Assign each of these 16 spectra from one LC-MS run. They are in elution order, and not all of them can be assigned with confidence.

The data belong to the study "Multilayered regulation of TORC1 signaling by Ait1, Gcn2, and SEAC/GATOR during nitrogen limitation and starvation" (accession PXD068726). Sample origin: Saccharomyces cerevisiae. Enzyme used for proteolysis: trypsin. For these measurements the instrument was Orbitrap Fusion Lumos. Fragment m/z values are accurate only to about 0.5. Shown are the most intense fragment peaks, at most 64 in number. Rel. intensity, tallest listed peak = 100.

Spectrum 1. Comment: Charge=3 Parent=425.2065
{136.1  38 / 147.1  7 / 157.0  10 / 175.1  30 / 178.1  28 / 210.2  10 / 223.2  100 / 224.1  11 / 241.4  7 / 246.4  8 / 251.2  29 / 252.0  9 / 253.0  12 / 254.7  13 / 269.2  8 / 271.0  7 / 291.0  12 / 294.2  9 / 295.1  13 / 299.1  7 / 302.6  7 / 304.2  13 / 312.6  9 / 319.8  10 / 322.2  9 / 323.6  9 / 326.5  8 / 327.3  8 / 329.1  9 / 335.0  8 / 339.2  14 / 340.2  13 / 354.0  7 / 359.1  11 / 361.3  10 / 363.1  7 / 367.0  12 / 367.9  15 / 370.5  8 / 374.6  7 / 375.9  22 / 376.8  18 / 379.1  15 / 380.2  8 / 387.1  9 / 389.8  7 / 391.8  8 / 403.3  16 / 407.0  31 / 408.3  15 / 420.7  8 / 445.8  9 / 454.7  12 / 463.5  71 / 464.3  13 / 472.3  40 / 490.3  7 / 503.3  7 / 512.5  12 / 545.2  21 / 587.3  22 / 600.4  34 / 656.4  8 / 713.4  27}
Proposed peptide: SYLRS[Phospho]PSVER (95%)
Mods: phosphorylation on S5; Formula: C51H85N16O20P; Cleavages seen: 6 of 9; Protein: Uncharacterized protein YGR237C (YGR237C, P50089); Measured neutral mass: 1272.598 Da; Order not fixed by the main ion series: S1-Y2, L3-S5
Annotation:
223.2 → a2
463.5 → y8-H3PO4^2+
472.3 → y4-H2O
136.1 → Imm-Y
175.1 → y1
251.2 → b2
587.3 → y5
403.3 → y3
304.2 → y2
512.5 → y8^2+
294.2 → y5^2+
656.4 → y6-H3PO4
490.3 → y4

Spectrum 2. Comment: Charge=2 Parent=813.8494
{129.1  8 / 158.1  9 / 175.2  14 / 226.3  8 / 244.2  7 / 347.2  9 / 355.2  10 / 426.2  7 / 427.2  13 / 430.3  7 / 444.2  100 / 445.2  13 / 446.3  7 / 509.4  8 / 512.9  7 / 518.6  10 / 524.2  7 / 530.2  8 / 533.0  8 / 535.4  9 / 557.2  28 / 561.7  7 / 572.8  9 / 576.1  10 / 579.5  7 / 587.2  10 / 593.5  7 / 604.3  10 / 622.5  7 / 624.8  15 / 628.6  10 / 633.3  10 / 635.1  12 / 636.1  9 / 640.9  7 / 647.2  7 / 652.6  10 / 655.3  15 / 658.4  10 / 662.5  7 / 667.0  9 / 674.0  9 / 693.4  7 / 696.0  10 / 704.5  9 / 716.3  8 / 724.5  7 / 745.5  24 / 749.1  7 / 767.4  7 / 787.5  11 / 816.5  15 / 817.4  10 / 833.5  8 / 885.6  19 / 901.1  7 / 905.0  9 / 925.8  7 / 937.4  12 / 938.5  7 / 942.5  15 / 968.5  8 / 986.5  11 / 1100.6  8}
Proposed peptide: GGAENNTS[Phospho]ASTLPGDR (85%); or GGAENNT[Phospho]SASTLPGDR (15%)
The fragments leave the site open.
Mods: phosphorylation on S8; Formula: C60H100N21O30P; Cleavages seen: 6 of 15; Protein: Protein BNI1 (BNI1, P41832); Measured neutral mass: 1625.684 Da; Order not fixed by the main ion series: G1-S8, T11-L12, G14-D15
Annotation (top candidate):
444.2 → y4
745.5 → y7
885.6 → y9-H3PO4
816.5 → y8
175.2 → y1
445.2 → y4 isotope
427.2 → y4-NH3
986.5 → y10-H3PO4
658.4 → y6
347.2 → y3
158.1 → a3 or y1-NH3
1100.6 → y11-H3PO4
426.2 → y4-H2O

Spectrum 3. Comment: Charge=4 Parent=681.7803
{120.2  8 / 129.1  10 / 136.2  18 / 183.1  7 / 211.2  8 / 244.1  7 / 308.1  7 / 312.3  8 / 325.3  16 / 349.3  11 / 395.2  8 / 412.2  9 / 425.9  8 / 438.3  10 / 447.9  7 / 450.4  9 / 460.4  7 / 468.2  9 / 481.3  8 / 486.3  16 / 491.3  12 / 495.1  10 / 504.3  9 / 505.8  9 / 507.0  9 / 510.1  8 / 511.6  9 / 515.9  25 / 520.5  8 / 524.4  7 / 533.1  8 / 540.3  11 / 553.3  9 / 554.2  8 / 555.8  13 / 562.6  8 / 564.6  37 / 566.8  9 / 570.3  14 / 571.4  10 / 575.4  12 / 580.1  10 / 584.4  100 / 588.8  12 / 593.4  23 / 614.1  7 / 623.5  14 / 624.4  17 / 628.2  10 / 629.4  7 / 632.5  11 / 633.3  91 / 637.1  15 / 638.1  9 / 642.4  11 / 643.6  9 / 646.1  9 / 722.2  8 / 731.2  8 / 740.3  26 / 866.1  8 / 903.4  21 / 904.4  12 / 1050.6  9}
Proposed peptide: LTDHSGEYFTSNS[Phospho]TSS[Phospho]LNHHSSR (15%); or LTDHSGEYFTSNSTS[Phospho]S[Phospho]LNHHSSR (15%); or LTDHSGEYFTS[Phospho]NSTSS[Phospho]LNHHSSR (10%); or LTDHSGEYFTSNST[Phospho]SS[Phospho]LNHHSSR (10%)
The fragments leave the site open.
Measured neutral mass: 2723.092 Da
Annotation (top candidate):
740.3 → b7
903.4 → b8
136.2 → Imm-Y
486.3 → y4
623.5 → y5
904.4 → b8 isotope
349.3 → y3
1050.6 → b9
468.2 → y4-H2O
312.3 → b3-H2O or y5^2+
120.2 → Imm-F
460.4 → y8-H3PO4^2+

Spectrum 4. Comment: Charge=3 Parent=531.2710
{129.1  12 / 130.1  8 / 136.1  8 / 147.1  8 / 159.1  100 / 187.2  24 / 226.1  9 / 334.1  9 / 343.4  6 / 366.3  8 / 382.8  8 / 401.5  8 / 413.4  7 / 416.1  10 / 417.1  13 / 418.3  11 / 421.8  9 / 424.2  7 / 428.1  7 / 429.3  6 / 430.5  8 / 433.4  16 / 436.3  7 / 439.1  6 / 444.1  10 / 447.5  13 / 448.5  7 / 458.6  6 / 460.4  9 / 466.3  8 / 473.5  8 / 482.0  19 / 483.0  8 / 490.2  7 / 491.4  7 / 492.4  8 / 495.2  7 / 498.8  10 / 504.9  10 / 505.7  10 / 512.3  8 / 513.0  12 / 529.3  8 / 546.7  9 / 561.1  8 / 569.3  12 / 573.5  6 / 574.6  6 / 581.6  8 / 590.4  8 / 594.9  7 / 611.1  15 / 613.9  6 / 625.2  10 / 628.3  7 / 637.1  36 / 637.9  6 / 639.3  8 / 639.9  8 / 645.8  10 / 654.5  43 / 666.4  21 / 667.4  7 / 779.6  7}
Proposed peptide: SVST[Phospho]EDNIHLLRK (75%); or SVS[Phospho]TEDNIHLLRK (25%)
The fragments leave the site open.
Protein: Ubiquitin ligase-binding protein BUL2 (BUL2, Q03758); Measured neutral mass: 1590.791 Da
Annotation (top candidate):
159.1 → a2
654.5 → y11-H3PO4^2+
187.2 → b2
666.4 → y5
447.5 → y7^2+
129.1 → y1-H2O
569.3 → y9^2+
498.8 → precursor-H3PO4^3+
416.1 → y3
504.9 → y8^2+
147.1 → y1
512.3 → y4-NH3
529.3 → y4
667.4 → y5 isotope
779.6 → y6

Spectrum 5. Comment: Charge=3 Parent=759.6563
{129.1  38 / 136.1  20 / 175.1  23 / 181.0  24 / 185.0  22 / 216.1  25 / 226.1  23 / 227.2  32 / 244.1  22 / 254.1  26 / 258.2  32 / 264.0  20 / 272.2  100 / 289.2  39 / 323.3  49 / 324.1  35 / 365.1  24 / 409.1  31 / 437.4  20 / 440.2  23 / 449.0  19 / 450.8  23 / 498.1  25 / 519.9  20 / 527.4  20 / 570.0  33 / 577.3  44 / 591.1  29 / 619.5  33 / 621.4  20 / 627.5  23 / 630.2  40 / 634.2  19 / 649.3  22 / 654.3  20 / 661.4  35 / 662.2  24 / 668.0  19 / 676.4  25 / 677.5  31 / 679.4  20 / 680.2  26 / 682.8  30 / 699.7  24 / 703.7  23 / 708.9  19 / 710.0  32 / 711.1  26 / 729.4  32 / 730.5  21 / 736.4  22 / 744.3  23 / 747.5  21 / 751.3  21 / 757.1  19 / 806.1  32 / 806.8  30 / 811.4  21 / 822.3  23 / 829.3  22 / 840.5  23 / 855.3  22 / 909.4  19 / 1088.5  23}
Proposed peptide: TRSLS[Phospho]SQSFDNETS[Phospho]PAHPR (45%); or TRS[Phospho]LSSQSFDNETS[Phospho]PAHPR (40%)
The fragments leave the site open.
Protein: Protein VHS2 (VHS2, P40463); Measured neutral mass: 2275.947 Da
Annotation (top candidate):
272.2 → y2
577.3 → y5
289.2 → y5^2+
258.2 → b2
409.1 → y3
175.1 → y1
1088.5 → y9 or y18^2+
822.3 → b7-H2O
744.3 → y6
840.5 → b7
829.3 → b8-H3PO4
747.5 → y7-H3PO4
527.4 → b5-H3PO4
909.4 → b8-H2O

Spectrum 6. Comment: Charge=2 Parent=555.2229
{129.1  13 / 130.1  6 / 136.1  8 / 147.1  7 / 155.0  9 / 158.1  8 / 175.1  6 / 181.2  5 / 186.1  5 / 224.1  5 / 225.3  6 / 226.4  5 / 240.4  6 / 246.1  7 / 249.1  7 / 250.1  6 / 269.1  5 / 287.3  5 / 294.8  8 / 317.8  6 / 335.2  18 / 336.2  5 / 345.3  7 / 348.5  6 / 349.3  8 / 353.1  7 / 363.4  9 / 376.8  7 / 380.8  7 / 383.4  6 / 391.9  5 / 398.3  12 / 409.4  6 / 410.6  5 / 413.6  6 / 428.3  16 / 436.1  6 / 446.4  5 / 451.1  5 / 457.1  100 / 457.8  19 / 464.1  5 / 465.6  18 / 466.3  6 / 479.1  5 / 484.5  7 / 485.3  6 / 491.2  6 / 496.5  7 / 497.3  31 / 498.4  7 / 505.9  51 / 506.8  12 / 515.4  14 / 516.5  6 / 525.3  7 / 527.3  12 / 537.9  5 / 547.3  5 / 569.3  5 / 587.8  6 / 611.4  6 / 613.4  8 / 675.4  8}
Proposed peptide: ESS[Phospho]IS[Phospho]TVAR (35%); or ES[Phospho]SIS[Phospho]TVAR (25%); or ESS[Phospho]IST[Phospho]VAR (20%); or ES[Phospho]SIST[Phospho]VAR (10%)
The fragments leave the site open.
Protein: Defect at low temperature protein 1 (DLT1, Q04216); Measured neutral mass: 1108.431 Da
Annotation (top candidate):
505.9 → precursor-H3PO4^2+
497.3 → b4
515.4 → y5-H3PO4
398.3 → y7-H3PO4^2+
613.4 → y5
498.4 → b4 isotope
345.3 → y3
516.5 → y5-H3PO4 isotope
175.1 → y1
446.4 → y4

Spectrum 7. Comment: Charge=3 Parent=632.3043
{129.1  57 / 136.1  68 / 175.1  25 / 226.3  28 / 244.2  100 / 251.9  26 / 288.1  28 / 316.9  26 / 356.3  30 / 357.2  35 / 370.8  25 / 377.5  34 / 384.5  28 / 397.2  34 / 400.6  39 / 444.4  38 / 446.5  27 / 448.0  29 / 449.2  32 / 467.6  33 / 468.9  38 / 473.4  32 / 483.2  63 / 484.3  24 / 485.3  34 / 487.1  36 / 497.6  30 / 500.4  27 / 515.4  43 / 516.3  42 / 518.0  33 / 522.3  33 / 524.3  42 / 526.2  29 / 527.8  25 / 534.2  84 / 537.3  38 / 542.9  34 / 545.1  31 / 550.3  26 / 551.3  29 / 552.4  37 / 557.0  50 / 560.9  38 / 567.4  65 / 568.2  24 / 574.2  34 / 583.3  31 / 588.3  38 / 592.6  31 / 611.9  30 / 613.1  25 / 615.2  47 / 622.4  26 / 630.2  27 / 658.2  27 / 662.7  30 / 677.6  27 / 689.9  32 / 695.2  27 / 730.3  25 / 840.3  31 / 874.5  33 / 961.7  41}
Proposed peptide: KSSS[Phospho]STYLSGSSQASLPK (20%); or KSS[Phospho]SSTYLSGSSQASLPK (20%); or KSSSSTY[Phospho]LSGSSQASLPK (15%); or KSSSS[Phospho]TYLSGSSQASLPK (15%)
The fragments leave the site open.
Measured neutral mass: 1893.891 Da
Annotation (top candidate):
244.2 → y2
136.1 → Imm-Y
129.1 → y1-H2O
515.4 → y5
444.4 → y4
357.2 → y3
874.5 → y9
583.3 → b11^2+
840.3 → y16^2+
226.3 → y2-H2O
677.6 → b14-H3PO4^2+
658.2 → b6
730.3 → y7

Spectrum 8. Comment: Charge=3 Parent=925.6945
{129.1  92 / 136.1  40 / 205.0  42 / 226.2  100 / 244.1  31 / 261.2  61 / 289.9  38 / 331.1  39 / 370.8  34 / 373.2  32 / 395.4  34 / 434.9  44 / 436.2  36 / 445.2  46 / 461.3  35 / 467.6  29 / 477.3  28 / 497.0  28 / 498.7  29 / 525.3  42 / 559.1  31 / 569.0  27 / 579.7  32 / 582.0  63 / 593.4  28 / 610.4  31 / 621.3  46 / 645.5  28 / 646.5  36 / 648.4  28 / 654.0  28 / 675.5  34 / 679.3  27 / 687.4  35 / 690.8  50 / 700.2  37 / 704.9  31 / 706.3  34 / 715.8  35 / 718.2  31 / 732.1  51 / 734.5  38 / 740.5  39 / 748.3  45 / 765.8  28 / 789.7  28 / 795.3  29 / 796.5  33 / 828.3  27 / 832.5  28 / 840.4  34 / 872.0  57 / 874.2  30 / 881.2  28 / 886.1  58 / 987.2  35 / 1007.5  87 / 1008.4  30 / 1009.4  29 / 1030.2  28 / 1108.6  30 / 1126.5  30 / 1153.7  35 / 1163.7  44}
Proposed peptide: S[Phospho]YTEFDDNEDDDNKGDSASETVNK (40%); or SY[Phospho]TEFDDNEDDDNKGDSASETVNK (35%); or SYT[Phospho]EFDDNEDDDNKGDSASETVNK (10%)
The fragments leave the site open.
Protein: Protein ZDS1 (ZDS1, P50111); Measured neutral mass: 2774.062 Da
Annotation (top candidate):
129.1 → y1-H2O
1007.5 → y10
261.2 → y2
748.3 → y7
136.1 → Imm-Y
740.5 → y14^2+
331.1 → b2
461.3 → y4
840.4 → b7-H3PO4
1008.4 → y10 isotope
795.3 → a6

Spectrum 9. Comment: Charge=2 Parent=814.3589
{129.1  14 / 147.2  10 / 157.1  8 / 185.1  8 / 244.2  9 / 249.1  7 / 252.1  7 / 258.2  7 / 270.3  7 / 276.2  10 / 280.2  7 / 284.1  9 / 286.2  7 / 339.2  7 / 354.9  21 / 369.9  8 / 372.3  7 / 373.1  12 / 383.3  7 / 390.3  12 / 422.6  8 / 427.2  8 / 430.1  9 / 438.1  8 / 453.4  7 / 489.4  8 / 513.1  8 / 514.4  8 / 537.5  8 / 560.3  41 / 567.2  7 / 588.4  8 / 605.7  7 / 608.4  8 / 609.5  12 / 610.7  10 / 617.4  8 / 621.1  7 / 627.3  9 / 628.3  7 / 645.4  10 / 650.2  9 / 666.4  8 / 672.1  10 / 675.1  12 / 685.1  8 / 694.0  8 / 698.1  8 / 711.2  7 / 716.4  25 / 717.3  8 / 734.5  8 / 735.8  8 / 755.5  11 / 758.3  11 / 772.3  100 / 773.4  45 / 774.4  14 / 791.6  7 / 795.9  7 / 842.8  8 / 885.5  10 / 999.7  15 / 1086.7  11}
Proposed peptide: S[Phospho]SESASNIPDAVNTR (45%); or SS[Phospho]ESASNIPDAVNTR (40%); or SSES[Phospho]ASNIPDAVNTR (10%)
The fragments leave the site open.
Protein: Protein PXR1 (PXR1, P53335); Measured neutral mass: 1626.703 Da
Annotation (top candidate):
772.3 → y7
773.4 → y7 isotope
560.3 → y5
999.7 → y9
390.3 → y3
373.1 → b4-H3PO4
1086.7 → y10
758.3 → b8-H3PO4
885.5 → y8
276.2 → y2
645.4 → b7-H3PO4
157.1 → b2-H3PO4 or y1-H2O
489.4 → y4
286.2 → b3-H3PO4
372.3 → y3-H2O
258.2 → y2-H2O

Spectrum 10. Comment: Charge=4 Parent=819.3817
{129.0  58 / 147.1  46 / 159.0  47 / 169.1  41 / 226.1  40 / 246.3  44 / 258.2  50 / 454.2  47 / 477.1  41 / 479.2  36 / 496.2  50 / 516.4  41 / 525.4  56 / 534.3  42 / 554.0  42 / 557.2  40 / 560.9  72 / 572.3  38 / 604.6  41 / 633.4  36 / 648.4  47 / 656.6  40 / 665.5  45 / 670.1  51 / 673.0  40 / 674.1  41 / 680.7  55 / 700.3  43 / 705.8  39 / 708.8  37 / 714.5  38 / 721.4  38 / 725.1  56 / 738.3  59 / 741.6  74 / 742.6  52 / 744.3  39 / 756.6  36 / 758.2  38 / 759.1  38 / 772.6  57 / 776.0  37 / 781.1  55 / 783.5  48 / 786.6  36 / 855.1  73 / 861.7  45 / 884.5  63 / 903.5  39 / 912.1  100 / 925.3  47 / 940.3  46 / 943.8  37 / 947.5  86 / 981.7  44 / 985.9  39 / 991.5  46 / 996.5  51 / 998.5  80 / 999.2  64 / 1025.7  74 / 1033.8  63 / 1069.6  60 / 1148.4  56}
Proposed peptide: LGT[Phospho]PSEDTVSAAATANNISTMGDESRKEDVK (40%); or LGTPSEDTVS[Phospho]AAATANNISTMGDESRKEDVK (20%); or LGTPS[Phospho]EDTVSAAATANNISTMGDESRKEDVK (20%); or LGTPSEDT[Phospho]VSAAATANNISTMGDESRKEDVK (10%)
The fragments leave the site open.
Protein: Protein PAM1 (PAM1, P37304); Measured neutral mass: 3273.498 Da
Annotation (top candidate):
912.1 → y16^2+
947.5 → y17^2+
998.5 → y18^2+
855.1 → y15^2+
1033.8 → y19^2+
1148.4 → y22^2+
991.5 → b20^2+
147.1 → y1
861.7 → y7
246.3 → y2

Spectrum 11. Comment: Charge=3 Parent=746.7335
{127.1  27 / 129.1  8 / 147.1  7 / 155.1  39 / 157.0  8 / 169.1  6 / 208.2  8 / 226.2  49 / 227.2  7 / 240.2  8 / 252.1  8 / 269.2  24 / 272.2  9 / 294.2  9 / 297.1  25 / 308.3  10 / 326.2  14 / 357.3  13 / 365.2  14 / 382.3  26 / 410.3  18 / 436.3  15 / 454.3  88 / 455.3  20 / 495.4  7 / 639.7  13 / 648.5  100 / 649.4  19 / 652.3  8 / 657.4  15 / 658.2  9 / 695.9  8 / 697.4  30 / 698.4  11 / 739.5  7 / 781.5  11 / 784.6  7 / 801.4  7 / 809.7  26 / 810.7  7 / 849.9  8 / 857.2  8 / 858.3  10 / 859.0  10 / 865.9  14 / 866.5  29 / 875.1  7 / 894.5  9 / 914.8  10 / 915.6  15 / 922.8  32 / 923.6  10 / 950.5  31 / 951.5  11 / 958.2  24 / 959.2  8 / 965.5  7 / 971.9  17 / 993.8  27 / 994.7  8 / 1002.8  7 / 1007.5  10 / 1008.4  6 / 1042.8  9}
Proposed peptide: GPAALINNTRLS[Phospho]PNSPTPPLK (95%)
Mods: phosphorylation on S12; Formula: C95H161N28O32P; Cleavages seen: 12 of 20; Protein: Chromo domain-containing protein 1 (CHD1, P32657); Measured neutral mass: 2237.179 Da; Order not fixed by the main ion series: G1-P2, N8-S12, P13-N14, P16-T17, P19-L20
Annotation:
454.3 → y4
226.2 → b3
155.1 → b2
922.8 → y17-H3PO4^2+
950.5 → y9
127.1 → a2
993.8 → y19-H3PO4^2+
382.3 → a5
809.7 → y15-H3PO4^2+
297.1 → b4
269.2 → a4
958.2 → y18-H3PO4^2+
455.3 → y4 isotope
410.3 → b5
971.9 → y17^2+
436.3 → y4-H2O
357.3 → y3
951.5 → y9 isotope
858.3 → y15^2+
1042.8 → y19^2+
129.1 → y1-H2O
652.3 → y6
208.2 → b3-H2O
495.4 → a6
739.5 → y7
801.4 → y14^2+
147.1 → y1

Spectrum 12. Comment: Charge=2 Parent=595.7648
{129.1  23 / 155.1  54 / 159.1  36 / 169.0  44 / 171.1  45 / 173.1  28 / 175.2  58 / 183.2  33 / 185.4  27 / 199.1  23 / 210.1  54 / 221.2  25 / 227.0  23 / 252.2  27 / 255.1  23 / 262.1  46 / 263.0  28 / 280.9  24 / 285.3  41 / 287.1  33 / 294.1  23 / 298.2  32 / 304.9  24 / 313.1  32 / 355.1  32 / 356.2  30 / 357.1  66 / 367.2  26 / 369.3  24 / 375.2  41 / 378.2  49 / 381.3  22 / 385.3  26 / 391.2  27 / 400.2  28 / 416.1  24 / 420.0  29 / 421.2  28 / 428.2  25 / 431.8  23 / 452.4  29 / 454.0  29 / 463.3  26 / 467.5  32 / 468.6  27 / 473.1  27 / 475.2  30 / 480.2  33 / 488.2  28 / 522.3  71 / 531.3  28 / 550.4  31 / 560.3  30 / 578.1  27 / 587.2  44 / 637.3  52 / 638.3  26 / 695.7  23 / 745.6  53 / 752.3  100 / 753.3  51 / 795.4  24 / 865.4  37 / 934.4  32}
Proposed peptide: ASS[Phospho]LDDFISR (95%)
Mods: phosphorylation on S3; Formula: C47H76N13O21P; Cleavages seen: 9 of 9; Protein: SMY2 homolog 2 (SYH1, Q02875); Measured neutral mass: 1189.515 Da; Order not fixed by the main ion series: none
Annotation:
752.3 → y6
522.3 → y4
175.2 → y1
637.3 → y5
753.3 → y6 isotope
262.1 → y2
375.2 → y3
865.4 → y7
159.1 → b2
934.4 → y8-H3PO4
298.2 → a3
560.3 → y9^2+
638.3 → y5 isotope

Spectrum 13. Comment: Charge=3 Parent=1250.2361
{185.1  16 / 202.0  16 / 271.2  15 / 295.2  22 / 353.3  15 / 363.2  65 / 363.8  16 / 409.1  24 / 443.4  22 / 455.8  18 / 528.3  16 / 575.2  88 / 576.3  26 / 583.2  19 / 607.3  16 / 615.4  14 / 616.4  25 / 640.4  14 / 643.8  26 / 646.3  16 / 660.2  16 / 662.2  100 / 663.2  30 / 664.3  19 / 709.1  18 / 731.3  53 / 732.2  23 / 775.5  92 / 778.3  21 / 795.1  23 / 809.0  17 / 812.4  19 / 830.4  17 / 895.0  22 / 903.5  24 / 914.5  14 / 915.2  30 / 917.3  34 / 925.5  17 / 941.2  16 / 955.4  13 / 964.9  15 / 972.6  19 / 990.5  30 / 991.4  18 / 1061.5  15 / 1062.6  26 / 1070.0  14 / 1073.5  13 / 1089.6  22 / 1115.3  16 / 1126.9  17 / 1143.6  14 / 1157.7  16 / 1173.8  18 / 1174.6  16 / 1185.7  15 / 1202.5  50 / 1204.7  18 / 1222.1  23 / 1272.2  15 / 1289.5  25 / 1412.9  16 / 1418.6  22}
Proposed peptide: NRTPFDGTSIISEGNESLQSTNS[Phospho]NESQISPDSTR (35%); or NRTPFDGTSIISEGNESLQS[Phospho]TNSNESQISPDSTR (20%); or NRTPFDGTSIISEGNES[Phospho]LQSTNSNESQISPDSTR (15%); or NRTPFDGTSIISEGNESLQST[Phospho]NSNESQISPDSTR (15%)
The fragments leave the site open.
Protein: Uncharacterized membrane protein YGL140C (YGL140C, P53120); Measured neutral mass: 3747.686 Da
Annotation (top candidate):
662.2 → y6
775.5 → y7
575.2 → y5
363.2 → y3
731.3 → b6
1202.5 → b11
663.2 → y6 isotope
990.5 → y9
576.3 → y5 isotope
616.4 → b5
1289.5 → b12
903.5 → y8
732.2 → b6 isotope
1418.6 → b13
1089.6 → b10
972.6 → y17^2+
991.4 → y9 isotope
1061.5 → a10
271.2 → b2

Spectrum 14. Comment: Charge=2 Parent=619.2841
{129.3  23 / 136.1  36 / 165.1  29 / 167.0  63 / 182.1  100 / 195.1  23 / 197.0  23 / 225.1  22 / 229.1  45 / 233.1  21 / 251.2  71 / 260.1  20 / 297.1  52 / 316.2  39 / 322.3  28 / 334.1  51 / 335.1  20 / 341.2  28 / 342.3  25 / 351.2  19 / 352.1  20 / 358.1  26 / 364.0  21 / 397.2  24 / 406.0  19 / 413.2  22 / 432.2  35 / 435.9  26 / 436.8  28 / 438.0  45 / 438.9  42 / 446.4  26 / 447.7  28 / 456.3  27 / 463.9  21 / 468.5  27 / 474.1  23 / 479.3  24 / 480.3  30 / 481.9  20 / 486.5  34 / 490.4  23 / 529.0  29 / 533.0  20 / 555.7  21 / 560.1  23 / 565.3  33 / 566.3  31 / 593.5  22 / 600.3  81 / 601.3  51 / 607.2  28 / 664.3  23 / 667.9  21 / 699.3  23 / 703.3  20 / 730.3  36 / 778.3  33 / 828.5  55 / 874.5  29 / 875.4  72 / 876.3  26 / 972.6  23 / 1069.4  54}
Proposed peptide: HLT[Phospho]PAVELDY (99%)
Mods: phosphorylation on T3; Formula: C53H81N12O20P; Cleavages seen: 7 of 9; Protein: Pre-mRNA-processing protein PRP40 (PRP40, P33203); Measured neutral mass: 1236.554 Da; Order not fixed by the main ion series: H1-L2, P4-A5
Annotation:
182.1 → y1
600.3 → b5
251.2 → b2
828.5 → b7
297.1 → y2
334.1 → b3-H3PO4
136.1 → Imm-Y
432.2 → b3
165.1 → y1-NH3
699.3 → b6
233.1 → b2-H2O

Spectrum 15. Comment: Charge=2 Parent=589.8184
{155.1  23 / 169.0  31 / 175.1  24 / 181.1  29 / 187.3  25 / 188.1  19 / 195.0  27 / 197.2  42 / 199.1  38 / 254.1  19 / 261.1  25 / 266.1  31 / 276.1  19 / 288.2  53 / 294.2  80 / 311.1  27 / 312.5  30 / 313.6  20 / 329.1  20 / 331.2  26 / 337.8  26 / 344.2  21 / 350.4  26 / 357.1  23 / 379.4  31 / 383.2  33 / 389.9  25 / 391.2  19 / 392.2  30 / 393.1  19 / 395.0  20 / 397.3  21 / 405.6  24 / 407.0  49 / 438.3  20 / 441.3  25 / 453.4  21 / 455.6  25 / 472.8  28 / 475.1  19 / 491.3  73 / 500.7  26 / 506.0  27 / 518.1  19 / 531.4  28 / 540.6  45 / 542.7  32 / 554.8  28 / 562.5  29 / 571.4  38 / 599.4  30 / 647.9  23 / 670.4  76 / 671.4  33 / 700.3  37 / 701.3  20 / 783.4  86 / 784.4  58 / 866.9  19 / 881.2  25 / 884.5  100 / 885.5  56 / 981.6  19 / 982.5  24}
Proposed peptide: VPTLAS[Phospho]LEIR (99%)
Mods: phosphorylation on S6; Formula: C49H88N13O18P; Cleavages seen: 4 of 9; Protein: High-affinity potassium transport protein (TRK1, P12685); Measured neutral mass: 1177.622 Da; Order not fixed by the main ion series: V1-P2, L4-E8
Annotation:
884.5 → y8-H3PO4
783.4 → y7-H3PO4
670.4 → y6-H3PO4
885.5 → y8-H3PO4 isotope
288.2 → y2
197.2 → b2
671.4 → y6-H3PO4 isotope
169.0 → a2
392.2 → y7-H3PO4^2+
599.4 → y5-H3PO4
441.3 → y7^2+
175.1 → y1
982.5 → y8
981.6 → y9-H3PO4

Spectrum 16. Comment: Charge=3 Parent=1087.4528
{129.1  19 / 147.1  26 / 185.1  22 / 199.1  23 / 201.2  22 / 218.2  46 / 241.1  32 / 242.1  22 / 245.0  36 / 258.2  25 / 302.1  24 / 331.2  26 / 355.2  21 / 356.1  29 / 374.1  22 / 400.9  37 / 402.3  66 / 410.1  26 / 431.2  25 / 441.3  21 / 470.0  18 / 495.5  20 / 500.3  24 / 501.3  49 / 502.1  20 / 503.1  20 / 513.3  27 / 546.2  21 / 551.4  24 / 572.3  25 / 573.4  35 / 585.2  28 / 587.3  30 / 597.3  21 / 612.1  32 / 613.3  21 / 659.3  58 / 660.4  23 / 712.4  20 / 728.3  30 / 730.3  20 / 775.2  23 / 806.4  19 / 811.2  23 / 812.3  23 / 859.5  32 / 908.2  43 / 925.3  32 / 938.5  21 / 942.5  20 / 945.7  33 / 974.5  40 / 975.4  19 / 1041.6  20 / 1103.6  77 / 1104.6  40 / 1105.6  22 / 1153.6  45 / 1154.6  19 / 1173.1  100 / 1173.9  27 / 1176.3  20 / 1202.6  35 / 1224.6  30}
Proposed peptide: NTS[Phospho]NTDDNVDDIGDEEDEVEDEASAVALAK (55%); or NTSNT[Phospho]DDNVDDIGDEEDEVEDEASAVALAK (30%); or NT[Phospho]SNTDDNVDDIGDEEDEVEDEASAVALAK (10%)
The fragments leave the site open.
Protein: Histone deacetylase complex subunit CTI6 (CTI6, Q08923); Measured neutral mass: 3259.337 Da
Annotation (top candidate):
1103.6 → y11
402.3 → y4
659.3 → y7
501.3 → y5
218.2 → y2
908.2 → b16^2+
1104.6 → y11 isotope
974.5 → y10
1202.6 → y12
859.5 → y9
331.2 → y3
147.1 → y1
572.3 → y6
500.3 → b5-H3PO4
199.1 → b2-NH3
811.2 → b7-NH3
660.4 → y7 isotope
201.2 → y2-NH3
355.2 → a3
730.3 → b7-H3PO4
975.4 → y10 isotope
129.1 → y1-H2O